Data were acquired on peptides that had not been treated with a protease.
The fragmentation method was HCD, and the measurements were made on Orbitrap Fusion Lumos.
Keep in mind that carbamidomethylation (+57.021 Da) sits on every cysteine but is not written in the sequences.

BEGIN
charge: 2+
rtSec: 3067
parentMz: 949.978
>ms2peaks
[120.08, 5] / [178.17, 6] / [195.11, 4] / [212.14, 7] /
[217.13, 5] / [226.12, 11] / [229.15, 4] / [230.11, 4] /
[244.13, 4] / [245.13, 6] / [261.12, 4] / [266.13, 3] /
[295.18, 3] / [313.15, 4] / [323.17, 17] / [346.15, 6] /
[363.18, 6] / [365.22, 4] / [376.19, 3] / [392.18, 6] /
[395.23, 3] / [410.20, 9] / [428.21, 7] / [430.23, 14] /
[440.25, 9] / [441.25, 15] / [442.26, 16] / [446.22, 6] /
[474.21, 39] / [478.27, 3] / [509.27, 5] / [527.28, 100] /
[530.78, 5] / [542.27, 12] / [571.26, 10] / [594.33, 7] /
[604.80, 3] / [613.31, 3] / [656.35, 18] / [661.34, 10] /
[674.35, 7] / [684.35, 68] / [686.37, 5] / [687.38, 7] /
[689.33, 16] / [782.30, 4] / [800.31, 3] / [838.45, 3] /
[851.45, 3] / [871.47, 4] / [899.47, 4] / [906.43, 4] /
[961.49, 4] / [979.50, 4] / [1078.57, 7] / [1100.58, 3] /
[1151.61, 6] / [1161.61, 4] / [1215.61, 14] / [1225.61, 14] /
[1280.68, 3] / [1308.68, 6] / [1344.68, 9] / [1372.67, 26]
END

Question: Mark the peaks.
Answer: y4+ (430.23) | y5+ (527.28) | y6+ (674.35) | y11+ (1215.61) | b3+ (346.15) | b4+ (474.21) | b5+ (571.26) | b6+ (684.35) | b9+ (979.50) | b10+ (1078.57) | b11+ (1225.61) | b11++ (613.31) | b12+ (1372.67) | y5-H2O+ (509.27) | y11-CH4SO+ (1151.61) | b9-H2O+ (961.49) | b10-H2O++ (530.78) | b11-CH4SO+ (1161.61) | b12-CH4SO+ (1308.68) | a4+ (446.22) | a6+ (656.35) | a12+ (1344.68) | internal-PP (195.11) | internal-FP-CO (217.13) | internal-QP (226.12) | internal-FP (245.13) | internal-HQ (266.13) | internal-PQS (313.15) | internal-PPQ (323.17) | internal-PHQ (363.18) | internal-PPTV (395.23) | internal-PPQS (410.20) | internal-PPTVM(+15.99) (542.27) | internal-PPTVM(+15.99)F (689.33) | imm F (120.08)

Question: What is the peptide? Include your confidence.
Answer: (-17.03)-QPHQPLPPTVM(+15.99)FPPQSV (0.99)